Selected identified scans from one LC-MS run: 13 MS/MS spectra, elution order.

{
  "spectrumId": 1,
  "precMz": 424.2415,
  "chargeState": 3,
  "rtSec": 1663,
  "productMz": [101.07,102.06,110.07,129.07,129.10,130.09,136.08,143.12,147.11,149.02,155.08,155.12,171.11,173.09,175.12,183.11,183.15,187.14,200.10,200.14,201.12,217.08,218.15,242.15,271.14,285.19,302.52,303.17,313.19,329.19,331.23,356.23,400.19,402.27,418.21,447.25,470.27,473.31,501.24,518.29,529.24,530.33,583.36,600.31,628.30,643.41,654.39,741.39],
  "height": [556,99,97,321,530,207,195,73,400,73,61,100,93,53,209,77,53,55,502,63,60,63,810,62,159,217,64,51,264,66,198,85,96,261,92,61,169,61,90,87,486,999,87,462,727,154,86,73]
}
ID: GADREVLGAAIAK - firm
Fragment assignments:
147.11  y1
218.15  y2
331.23  y3
402.27  y4
473.31  y5
530.33  y6
643.41  y7
129.07  b2
400.19  b4
529.24  b5
628.30  b6
741.39  b7
129.10  y1-H2O
130.09  y1-NH3
200.14  y2-H2O
201.12  y2-NH3
101.07  a2
501.24  a5
600.31  a6
143.12  int(LG-CO)
171.11  int(LG)
200.10  int(GAA)
242.15  int(LGA)
313.19  int(LGAA)
102.06  imm E

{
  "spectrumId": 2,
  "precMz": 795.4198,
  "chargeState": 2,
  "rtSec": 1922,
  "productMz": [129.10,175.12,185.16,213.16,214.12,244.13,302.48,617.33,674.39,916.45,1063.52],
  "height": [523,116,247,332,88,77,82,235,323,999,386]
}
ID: VLADKFPSDTNVQR - good
Fragment assignments:
175.12  y1
617.33  y5
916.45  y8
1063.52  y9
213.16  b2
674.39  b6
185.16  a2
214.12  int(NV)
244.13  int(DK)

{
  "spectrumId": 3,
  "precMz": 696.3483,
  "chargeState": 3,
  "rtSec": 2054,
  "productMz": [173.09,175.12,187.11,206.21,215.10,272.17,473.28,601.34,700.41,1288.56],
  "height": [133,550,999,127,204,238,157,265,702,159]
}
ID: DVDKDRVSEDEVVQQAVR - good
Fragment assignments:
175.12  y1
473.28  y4
601.34  y5
700.41  y6
215.10  b2
1288.56  b11
187.11  a2

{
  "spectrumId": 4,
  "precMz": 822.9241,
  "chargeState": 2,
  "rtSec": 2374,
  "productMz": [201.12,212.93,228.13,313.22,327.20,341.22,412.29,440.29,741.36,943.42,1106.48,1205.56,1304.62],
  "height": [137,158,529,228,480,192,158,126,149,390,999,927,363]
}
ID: IGGLVVYSDDNHVTR - good
Fragment assignments:
741.36  y6
943.42  y8
1106.48  y9
1205.56  y10
1304.62  y11
228.13  b3
341.22  b4
440.29  b5
313.22  a4
412.29  a5
327.20  int(GGLV)

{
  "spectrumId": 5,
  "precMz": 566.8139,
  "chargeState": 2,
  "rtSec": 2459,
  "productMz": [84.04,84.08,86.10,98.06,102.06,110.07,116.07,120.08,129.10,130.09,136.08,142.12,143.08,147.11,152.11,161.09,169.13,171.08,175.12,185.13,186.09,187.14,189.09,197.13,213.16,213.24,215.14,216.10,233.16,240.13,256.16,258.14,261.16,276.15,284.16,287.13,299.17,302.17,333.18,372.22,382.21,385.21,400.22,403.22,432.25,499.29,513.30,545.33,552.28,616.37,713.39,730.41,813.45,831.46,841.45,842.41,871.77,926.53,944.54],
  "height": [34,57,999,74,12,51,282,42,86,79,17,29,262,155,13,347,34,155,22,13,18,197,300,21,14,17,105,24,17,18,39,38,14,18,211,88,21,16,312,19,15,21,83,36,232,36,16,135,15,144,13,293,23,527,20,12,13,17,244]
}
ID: STLTNALVGEK - firm
Fragment assignments:
147.11  y1
276.15  y2
333.18  y3
432.25  y4
545.33  y5
616.37  y6
730.41  y7
831.46  y8
944.54  y9
189.09  b2
302.17  b3
403.22  b4
129.10  y1-H2O
130.09  y1-NH3
258.14  y2-H2O
713.39  y7-NH3
813.45  y8-H2O
926.53  y9-H2O
171.08  b2-H2O
284.16  b3-H2O
385.21  b4-H2O
161.09  a2
185.13  int(AL)
186.09  int(NA)
187.14  int(TL-CO)
197.13  int(TL-H2O)
213.16  int(LV)
215.14  int(TL)
216.10  int(TN)
287.13  int(TNA)
299.17  int(NAL)
400.22  int(LTNA)
84.04  imm E-H2O
84.08  imm K-NH3
86.10  imm L/I
102.06  imm E

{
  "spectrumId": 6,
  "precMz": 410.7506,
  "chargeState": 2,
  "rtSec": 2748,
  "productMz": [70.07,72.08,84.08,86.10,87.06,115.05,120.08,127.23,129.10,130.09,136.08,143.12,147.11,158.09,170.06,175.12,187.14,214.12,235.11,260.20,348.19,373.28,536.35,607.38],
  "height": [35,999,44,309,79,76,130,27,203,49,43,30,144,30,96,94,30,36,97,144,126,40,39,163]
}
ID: GGVAYLLK - firm
Fragment assignments:
147.11  y1
260.20  y2
373.28  y3
536.35  y4
607.38  y5
115.05  b2
214.12  b3
129.10  y1-H2O
130.09  y1-NH3
87.06  a2
235.11  int(AY)
348.19  int(AYL)
72.08  imm V
84.08  imm K-NH3
86.10  imm L/I
136.08  imm Y

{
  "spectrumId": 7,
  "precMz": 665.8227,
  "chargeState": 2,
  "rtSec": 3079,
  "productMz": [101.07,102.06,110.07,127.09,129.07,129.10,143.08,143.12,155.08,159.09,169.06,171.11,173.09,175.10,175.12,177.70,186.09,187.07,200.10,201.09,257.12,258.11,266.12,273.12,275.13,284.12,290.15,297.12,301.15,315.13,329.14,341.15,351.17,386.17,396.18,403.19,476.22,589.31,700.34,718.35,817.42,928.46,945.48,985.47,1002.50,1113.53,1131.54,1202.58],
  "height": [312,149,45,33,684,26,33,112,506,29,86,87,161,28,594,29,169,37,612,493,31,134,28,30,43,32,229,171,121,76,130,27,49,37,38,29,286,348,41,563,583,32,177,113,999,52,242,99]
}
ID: GAAEGQVELWDR - firm
Fragment assignments:
175.12  y1
290.15  y2
476.22  y3
589.31  y4
718.35  y5
817.42  y6
945.48  y7
1002.50  y8
1131.54  y9
1202.58  y10
129.07  b2
200.10  b3
329.14  b4
386.17  b5
273.12  y2-NH3
700.34  y5-H2O
928.46  y7-NH3
985.47  y8-NH3
1113.53  y9-H2O
101.07  a2
301.15  a4
143.08  int(AA)
169.06  int(EG-H2O)
173.09  int(AE-CO)
186.09  int(GQ)
187.07  int(EG)
201.09  int(AE)
258.11  int(AEG)
297.12  int(EGQ-H2O)
315.13  int(EGQ)
102.06  imm E
159.09  imm W

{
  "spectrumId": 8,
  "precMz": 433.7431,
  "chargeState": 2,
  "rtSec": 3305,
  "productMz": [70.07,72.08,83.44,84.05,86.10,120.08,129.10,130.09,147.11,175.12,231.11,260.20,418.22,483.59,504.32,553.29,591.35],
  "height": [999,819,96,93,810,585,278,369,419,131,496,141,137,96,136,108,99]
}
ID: QFSPFLK - firm
Fragment assignments:
147.11  y1
260.20  y2
504.32  y4
591.35  y5
129.10  y1-H2O
130.09  y1-NH3
70.07  imm P
84.05  imm Q-NH3
86.10  imm L/I
120.08  imm F

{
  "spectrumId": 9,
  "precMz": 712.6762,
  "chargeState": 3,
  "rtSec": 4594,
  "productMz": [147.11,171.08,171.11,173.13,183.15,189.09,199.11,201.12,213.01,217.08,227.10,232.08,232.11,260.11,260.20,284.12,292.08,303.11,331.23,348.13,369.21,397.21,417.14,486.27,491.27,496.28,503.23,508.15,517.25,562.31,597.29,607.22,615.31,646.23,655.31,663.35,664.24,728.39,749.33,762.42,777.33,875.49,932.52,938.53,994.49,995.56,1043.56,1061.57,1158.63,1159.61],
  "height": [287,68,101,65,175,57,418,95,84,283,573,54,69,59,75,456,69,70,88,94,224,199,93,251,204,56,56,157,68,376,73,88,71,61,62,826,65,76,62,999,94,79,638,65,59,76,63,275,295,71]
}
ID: TDMC[Carbamidomethyl]VGIGGSPEGIVTAC[Carbamidomethyl]AIK - firm
Fragment assignments:
147.11  y1
260.20  y2
331.23  y3
491.27  y4
562.31  y5
663.35  y6
762.42  y7
875.49  y8
932.52  y9
1061.57  y10
1158.63  y11
217.08  b2
348.13  b3
508.15  b4
607.22  b5
664.24  b6
777.33  b7
1043.56  y10-H2O
728.39  y15-NH3++
646.23  b6-H2O
189.09  a2
749.33  a7
171.11  int(GI)
173.13  int(VT-CO)
199.11  int(PE-CO)
201.12  int(VT)
227.10  int(PE)
232.08  int(AC[Carbamidomethyl])
232.11  int(C[Carbamidomethyl]V-CO)
260.11  int(C[Carbamidomethyl]V)
284.12  int(PEG)
292.08  int(MC[Carbamidomethyl])
303.11  int(AC[Carbamidomethyl]A)
397.21  int(PEGI)
496.28  int(PEGIV)

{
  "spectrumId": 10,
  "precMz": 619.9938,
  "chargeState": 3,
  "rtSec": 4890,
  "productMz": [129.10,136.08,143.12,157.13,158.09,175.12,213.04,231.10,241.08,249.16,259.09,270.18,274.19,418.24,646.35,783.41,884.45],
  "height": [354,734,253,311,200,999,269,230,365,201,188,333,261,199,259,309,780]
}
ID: EEGLGVLYITHDLATAR - good
Fragment assignments:
175.12  y1
418.24  y4
646.35  y6
783.41  y7
884.45  y8
259.09  b2
158.09  y1-NH3
241.08  b2-H2O
231.10  a2
270.18  int(LGV)
136.08  imm Y

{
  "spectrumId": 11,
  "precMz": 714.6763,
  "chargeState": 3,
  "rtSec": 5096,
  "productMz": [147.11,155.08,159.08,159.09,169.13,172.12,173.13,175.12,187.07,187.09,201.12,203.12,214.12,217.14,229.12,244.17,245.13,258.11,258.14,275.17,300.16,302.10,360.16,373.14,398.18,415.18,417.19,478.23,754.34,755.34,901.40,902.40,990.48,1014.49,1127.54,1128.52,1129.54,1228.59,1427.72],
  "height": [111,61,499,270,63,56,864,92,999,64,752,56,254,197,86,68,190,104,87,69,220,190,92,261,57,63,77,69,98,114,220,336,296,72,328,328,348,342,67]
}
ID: ADADLMVWLHGDTAEELQK - good
Fragment assignments:
147.11  y1
275.17  y2
990.48  y9
1127.54  y10
187.07  b2
258.11  b3
373.14  b4
902.40  b8
258.14  y2-NH3
159.08  a2
300.16  int(ADL)
302.10  int(DAD)
360.16  int(DLM)
415.18  int(DADL)
417.19  int(MVW)
159.09  imm W

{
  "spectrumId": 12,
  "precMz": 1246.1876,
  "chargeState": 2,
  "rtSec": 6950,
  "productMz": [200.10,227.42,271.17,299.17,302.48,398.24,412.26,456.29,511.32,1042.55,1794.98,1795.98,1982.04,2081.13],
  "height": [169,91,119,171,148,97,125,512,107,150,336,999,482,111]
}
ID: GAAVLVGEPGSWLLVGDETAIPAIR - good
Fragment assignments:
456.29  y4
1042.55  y10
1794.98  y17
200.10  b3
299.17  b4
412.26  b5
511.32  b6
271.17  y2-NH3

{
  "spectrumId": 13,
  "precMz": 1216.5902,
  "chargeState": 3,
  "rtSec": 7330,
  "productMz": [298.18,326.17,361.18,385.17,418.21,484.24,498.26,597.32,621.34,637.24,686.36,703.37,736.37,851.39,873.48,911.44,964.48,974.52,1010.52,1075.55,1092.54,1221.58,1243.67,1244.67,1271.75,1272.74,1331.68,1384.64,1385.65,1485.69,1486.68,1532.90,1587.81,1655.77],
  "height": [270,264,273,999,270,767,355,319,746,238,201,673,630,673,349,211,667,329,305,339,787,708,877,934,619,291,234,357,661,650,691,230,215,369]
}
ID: VPTADLLDGQPGRADEDELGLTYEQIDDFLEGR - good
Fragment assignments:
361.18  y3
621.34  y5
736.37  y6
851.39  y7
964.48  y8
1092.54  y9
1221.58  y10
1384.64  y11
1485.69  y12
298.18  b3
484.24  b5
597.32  b6
1010.52  b10
385.17  int(PTAD)
498.26  int(PTADL)
1486.68  y12 iso1

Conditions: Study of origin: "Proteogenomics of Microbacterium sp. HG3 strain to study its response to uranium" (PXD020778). The sample is from Microbacterium sp. Sample details: strain: HG3. The protease used was trypsin. What were the spectra measured on? Q Exactive HF.